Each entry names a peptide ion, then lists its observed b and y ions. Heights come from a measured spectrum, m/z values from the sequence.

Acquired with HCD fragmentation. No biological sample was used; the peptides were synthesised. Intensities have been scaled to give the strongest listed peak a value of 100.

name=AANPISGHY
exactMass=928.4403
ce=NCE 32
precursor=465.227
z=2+
143.081,39 b2
182.081,16 y1
257.124,16 b3
319.140,34 y2
337.169,54 y6^2
376.162,24 y3
394.190,4 y7^2
463.194,66 y4
576.278,25 y5
673.330,100 y6
787.373,11 y7
858.410,3 y8

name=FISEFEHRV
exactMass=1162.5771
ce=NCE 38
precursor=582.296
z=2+
261.160,11 b2
274.187,7 y2
344.182,2 y5^2
348.192,2 b3
411.246,35 y3
452.220,3 y7^2
540.289,10 y4
687.357,28 y5
816.400,12 y6
903.432,100 y7
1016.516,7 y8

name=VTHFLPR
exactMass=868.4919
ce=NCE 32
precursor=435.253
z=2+
175.119,8 y1
201.123,4 b2
272.172,16 y2
335.195,100 y5^2
338.182,8 b3
385.256,30 y3
385.719,24 y6^2
485.251,2 b4
532.324,99 y4
669.383,25 y5
770.431,6 y6

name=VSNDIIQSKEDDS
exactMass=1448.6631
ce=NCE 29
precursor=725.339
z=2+
187.108,20 b2
221.077,5 y2
301.151,7 b3
416.178,56 b4
529.262,24 b5
593.241,24 y5
642.346,6 b6
672.818,5 b12^2
680.273,49 y6
808.332,47 y7
921.416,100 y8
1034.500,21 y9
1149.527,14 y10
1263.570,13 y11
1350.602,14 y12

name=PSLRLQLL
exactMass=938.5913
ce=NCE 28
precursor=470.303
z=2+
132.102,25 y1
185.092,14 b2
227.642,2 b4^2
245.186,24 y2
284.184,2 b5^2
298.176,1 b3
348.214,100 b6^2
373.245,1 y3
404.756,50 b7^2
454.277,10 b4
567.361,8 b5
642.430,10 y5
695.420,86 b6
755.514,33 y6
808.504,38 b7
842.546,89 y7

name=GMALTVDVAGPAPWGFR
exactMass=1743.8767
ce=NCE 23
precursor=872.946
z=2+
175.119,3 y1
189.069,2 b2
260.106,14 b3
322.187,2 y2
373.190,8 b4
379.209,10 y3
474.238,11 b5
573.307,10 b6
662.341,24 y5
686.854,2 y13^2
688.333,9 b7
733.378,1 y6
743.396,5 y14^2
778.915,1 y15^2
787.402,15 b8
830.431,48 y7
858.439,19 b9
887.452,100 y8
915.460,10 b10
958.489,63 y9
1057.558,13 y10
1083.550,6 b12
1172.585,42 y11
1271.653,16 y12
1366.682,2 b14
1372.701,14 y13

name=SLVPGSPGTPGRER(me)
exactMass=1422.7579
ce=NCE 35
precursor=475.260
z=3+
189.135,8 y1
201.123,41 b2
300.192,3 b3
314.680,3 y5^2
318.177,2 y2
393.714,2 y7^2
442.241,34 y8^2
485.757,13 y9^2
514.268,39 y10^2
562.794,100 y11^2
612.328,8 y12^2
628.353,6 y5
786.422,2 y7
883.474,3 y8
1027.528,1 y10

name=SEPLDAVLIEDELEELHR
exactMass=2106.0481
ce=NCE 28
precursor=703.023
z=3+
175.119,12 y1
217.082,50 b2
312.178,15 y2
314.135,2 b3
398.719,6 y6^2
425.262,8 y3
520.754,6 y8^2
554.305,19 y4
585.275,10 y9^2
641.817,17 y10^2
683.347,27 y5
698.359,25 y11^2
747.894,19 y12^2
783.412,19 y13^2
796.431,15 y6
840.926,71 y14^2
897.468,29 y15^2
925.474,8 y7
945.994,100 y16^2
1040.501,19 y8
1169.543,38 y9
1282.627,25 y10
1395.711,23 y11
1494.780,2 y12

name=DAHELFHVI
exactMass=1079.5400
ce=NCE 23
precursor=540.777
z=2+
132.102,1 y1
231.170,15 y2
324.130,12 b3
368.229,6 y3
425.696,91 b7^2
447.745,50 y7^2
453.173,9 b4
475.230,100 b8^2
483.264,14 y8^2
515.298,5 y4
566.257,7 b5
628.382,7 y5
713.325,12 b6
757.424,12 y6
850.384,24 b7
894.483,3 y7
949.453,2 b8

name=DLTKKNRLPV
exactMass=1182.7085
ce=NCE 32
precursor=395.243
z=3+
118.086,32 y1
215.139,59 y2
229.118,20 b2
363.735,10 y6^2
427.782,31 y7^2
428.754,11 b7^2
478.306,55 y8^2
484.324,11 y4
533.822,3 b9^2
534.848,7 y9^2
598.367,48 y5
726.462,100 y6
854.557,8 y7